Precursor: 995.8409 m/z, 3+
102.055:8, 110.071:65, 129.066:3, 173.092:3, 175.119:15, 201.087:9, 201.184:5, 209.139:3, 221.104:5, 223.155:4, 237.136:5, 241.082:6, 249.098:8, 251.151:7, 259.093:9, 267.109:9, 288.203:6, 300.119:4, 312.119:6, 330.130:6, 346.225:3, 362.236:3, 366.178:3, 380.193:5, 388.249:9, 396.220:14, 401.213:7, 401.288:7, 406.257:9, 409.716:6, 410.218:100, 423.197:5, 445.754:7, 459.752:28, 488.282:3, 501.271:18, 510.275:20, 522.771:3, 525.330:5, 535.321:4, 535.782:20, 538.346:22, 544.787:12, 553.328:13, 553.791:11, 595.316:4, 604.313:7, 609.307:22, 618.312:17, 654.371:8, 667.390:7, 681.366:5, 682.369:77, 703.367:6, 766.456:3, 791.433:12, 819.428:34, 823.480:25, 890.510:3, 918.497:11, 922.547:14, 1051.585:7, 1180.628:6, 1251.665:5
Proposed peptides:
1. (itraq8)-TFEHVTSEIGAEEAEEVGVEHLLR [confident]
Mods: an iTRAQ 8-plex tag on the N-terminus
Elemental formula: C123[13C]7H205N34[15N]O45
Share of listed intensity explained: 88%
Observed mass: 2984.501 Da
Order not fixed by the main ion series: I9-G10, A11-E13
Peak assignments:
410.218 b4 2+
682.369 b3
110.071 immonium H
819.428 b4
459.752 b5 2+
823.480 y7
538.346 y4
609.307 b8-H2O 2+
510.275 b6 2+
501.271 b6-H2O 2+
618.312 b8 2+
175.119 y1
922.547 y8
553.328 b2
544.787 b7-H2O 2+
791.433 a4
918.497 b5
553.791 b7 2+
201.087 int(AE)
259.093 int(EE)
406.257 b1
267.109 int(EH)
654.371 a3
249.098 int(EH-H2O)
102.055 immonium E
401.213 b4-H2O 2+
401.288 y3
1051.585 y9
251.151 int(HL)
667.390 y5
241.082 int(EE-H2O)
312.119 int(AEE-H2O)
703.367 b10 2+
288.203 y2
330.130 int(AEE)
1180.628 y10
1251.665 y11
423.197 int(GVEH)
380.193 int(EHL)
525.330 a2
237.136 int(HV)
535.321 b2-H2O
223.155 int(HL-CO)
209.139 int(HV-CO)
173.092 int(AE-CO)
766.456 y6
890.510 a5
129.066 int(GA)
366.178 int(EHV)

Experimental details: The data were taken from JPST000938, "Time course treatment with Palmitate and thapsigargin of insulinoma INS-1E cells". Sample origin: Rattus rattus. Rat INS-1E insulinoma cells were treated with palmitate or thapsigargin over a time course (0, 4, 16, 24 h) in biological duplicate, each set labelled with iTRAQ 8-plex. The study maps the beta-cell proteome response to lipotoxicity and ER stress. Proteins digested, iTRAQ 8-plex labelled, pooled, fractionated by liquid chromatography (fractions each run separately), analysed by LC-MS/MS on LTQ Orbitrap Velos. Experimental condition: material: INS-1E insulinoma cells; strain: INS-1E. Digested with trypsin. MS/MS on LTQ Orbitrap Velos, fragmentation by HCD.